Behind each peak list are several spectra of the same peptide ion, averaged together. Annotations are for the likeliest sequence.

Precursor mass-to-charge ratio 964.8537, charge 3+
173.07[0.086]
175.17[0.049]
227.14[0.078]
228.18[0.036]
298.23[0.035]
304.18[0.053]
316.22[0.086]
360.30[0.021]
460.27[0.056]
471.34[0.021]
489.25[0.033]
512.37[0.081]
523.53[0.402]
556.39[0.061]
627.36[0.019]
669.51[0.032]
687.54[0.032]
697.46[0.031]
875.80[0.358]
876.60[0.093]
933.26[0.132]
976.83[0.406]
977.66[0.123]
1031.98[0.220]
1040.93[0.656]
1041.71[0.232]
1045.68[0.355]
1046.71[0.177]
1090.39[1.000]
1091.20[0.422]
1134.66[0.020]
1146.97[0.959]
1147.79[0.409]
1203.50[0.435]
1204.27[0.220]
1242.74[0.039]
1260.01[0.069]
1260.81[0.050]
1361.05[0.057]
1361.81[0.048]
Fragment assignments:
y1	175.17
y9	1045.68
y9^2+	523.53
y15^2+	875.80
y16^2+	933.26
y17^2+	976.83
y18^2+	1040.93
y19^2+	1090.39
y20^2+	1146.97
y21^2+	1203.50
y22^2+	1260.01
y24^2+	1361.05
b2	173.07
y11-17	1242.74
a5	460.27
y18-18^2+ or y18-17^2+	1031.98
y9 isotope	1046.71
Proposed peptides:
- ATSDLLLVQSDLYTLVDGFVIRNPSR (confidence 90%)
Mods: none; Molecular formula: C129H210N34O41; Theoretical neutral mass: 2891.5393 Da; Cleavages seen: 11 of 25

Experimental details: Taxonomy: Zea mays. Fragmented by HCD. The fragment scans are low resolution (about ±0.5 m/z).